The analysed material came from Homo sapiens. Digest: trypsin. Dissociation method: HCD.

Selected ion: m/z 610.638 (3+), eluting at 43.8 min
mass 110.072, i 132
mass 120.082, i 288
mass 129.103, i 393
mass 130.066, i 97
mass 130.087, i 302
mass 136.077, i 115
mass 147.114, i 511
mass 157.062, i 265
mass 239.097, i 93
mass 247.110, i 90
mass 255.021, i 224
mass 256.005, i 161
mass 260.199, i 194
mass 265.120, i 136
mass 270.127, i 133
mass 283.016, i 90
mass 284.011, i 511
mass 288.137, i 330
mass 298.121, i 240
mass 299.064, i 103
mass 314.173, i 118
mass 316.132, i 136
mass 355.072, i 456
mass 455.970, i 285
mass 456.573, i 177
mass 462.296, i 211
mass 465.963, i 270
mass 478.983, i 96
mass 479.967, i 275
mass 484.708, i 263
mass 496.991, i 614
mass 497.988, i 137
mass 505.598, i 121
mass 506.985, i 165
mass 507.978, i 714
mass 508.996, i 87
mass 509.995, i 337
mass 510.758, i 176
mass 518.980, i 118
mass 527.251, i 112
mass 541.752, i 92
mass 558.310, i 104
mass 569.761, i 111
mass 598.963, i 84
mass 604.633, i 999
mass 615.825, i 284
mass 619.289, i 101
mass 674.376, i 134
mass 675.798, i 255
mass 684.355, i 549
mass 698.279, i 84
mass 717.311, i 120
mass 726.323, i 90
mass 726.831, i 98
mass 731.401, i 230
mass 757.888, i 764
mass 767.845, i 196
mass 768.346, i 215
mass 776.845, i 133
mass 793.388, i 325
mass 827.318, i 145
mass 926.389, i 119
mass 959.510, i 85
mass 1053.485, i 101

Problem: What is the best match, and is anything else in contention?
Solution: EWFHDRDLGPN(deam)TTIK
Certainty: firm, 99%

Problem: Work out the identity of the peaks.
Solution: 147.11 y1 +K, 260.20 y2 +I, 462.30 y4 +TT, 674.38 y6 +PN(deam), 731.40 y7 +G, 959.51 y9 +DL, 558.31 y10++ +R, 615.83 y11++ +D, 684.36 y12++ +H, 456.57 y12+++, 757.89 y13++ +F, 505.60 y13+++, 316.13 b2 +EW, 129.10 y1-H2O, 130.09 y1-NH3, 298.12 b2-H2O, 484.71 b7-H2O++, 569.76 b9-H2O++, 675.80 b11-H2O++, 726.32 b12-H2O++, 776.85 b13-H2O++, 288.14 a2, 604.63 prec-H2O+++, 110.07 imm(H), 120.08 imm(F), 726.83 b12-H2O++ 13C